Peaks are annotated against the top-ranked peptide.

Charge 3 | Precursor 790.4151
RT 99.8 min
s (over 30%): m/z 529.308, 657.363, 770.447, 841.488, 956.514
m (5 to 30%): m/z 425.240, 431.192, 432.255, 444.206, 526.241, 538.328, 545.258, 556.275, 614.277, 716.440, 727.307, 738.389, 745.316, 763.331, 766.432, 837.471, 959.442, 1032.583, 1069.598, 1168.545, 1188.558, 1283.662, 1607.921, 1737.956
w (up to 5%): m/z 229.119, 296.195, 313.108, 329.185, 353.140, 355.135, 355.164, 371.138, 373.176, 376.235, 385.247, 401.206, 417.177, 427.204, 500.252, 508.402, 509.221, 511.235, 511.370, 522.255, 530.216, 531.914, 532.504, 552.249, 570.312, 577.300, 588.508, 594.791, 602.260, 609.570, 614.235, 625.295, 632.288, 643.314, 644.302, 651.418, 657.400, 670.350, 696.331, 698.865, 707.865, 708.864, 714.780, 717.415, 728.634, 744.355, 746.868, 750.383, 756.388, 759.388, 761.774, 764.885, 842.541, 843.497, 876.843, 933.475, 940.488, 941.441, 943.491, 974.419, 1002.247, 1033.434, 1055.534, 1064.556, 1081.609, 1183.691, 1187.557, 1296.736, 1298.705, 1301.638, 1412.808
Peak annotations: {"432.255": "y4+", "529.308": "y5+ +P", "657.363": "y6+ +Q", "329.185": "y6++", "770.447": "y7+ +I", "841.488": "y8+ +A", "956.514": "y9+ +D", "1069.598": "y10+ +I", "1737.956": "y16+", "373.176": "b4+", "444.206": "b5+ +A", "545.258": "b6+ +T", "632.288": "b7+ +S", "763.331": "b8+ +M", "959.442": "b10+ +PV", "1187.557": "b12+ +LD", "355.164": "b4-H2O+", "614.277": "b7-H2O+", "745.316": "b8-H2O+", "941.441": "b10-H2O+", "229.119": "int LD", "417.177": "int TSMP", "425.240": "int PVLD"}
Match: DGSIATSMPVLDLIDAIQPGSIR
Match probability: 0.99
PTMs: none
Elemental formula: C102H173N27O35S
Precursor mass error: -3.1 ppm
Intensity explained: 59%
Bonds covered: 14 of 22
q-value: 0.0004
Observed mass: 2368.223 Da
Order not fixed by the main ion series: D1-I4, P9-V10, L11-D12, G20-R23

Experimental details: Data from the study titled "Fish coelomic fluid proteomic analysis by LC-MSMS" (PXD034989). Enzymatic digestion was performed using trypsin. Mass spectrometer: timsTOF Pro.